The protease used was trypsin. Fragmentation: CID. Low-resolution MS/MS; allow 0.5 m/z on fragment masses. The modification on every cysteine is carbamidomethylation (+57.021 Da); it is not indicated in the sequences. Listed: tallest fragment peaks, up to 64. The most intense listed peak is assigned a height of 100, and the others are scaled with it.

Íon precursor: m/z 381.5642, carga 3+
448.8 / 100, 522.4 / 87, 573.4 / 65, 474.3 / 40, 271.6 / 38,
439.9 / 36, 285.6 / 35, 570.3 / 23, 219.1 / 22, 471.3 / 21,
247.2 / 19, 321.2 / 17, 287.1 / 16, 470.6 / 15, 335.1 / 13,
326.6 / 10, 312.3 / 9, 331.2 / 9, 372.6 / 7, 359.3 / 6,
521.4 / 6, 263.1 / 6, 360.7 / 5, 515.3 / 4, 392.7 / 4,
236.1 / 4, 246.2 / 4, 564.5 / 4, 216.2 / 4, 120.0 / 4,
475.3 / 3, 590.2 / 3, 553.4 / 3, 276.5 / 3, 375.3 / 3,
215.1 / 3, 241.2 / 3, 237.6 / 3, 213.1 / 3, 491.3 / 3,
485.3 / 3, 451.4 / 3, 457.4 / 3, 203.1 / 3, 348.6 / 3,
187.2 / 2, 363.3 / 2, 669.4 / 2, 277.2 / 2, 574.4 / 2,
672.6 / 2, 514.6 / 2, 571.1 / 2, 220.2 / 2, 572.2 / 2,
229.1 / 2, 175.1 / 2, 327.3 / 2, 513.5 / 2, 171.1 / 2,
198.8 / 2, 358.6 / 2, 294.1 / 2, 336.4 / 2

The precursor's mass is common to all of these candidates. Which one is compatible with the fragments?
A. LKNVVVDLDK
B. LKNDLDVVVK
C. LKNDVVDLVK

C
b and y ions matched in the spectrum: 5 for A, 8 for B and 18 for C.

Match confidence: almost certain
Annotated peaks: y5 = 573.4, y4 = 474.3, b5++ = 285.6, b5 = 570.3, b4 = 471.3, y5++ = 287.1, b6++ = 335.1, y3 = 359.3, y9++ = 515.3, b7++ = 392.7, y2 = 246.2, y4 isotope = 475.3, y8++ = 451.4, b6 = 669.4, y5 isotope = 574.4, y6 = 672.6, b5 isotope = 571.1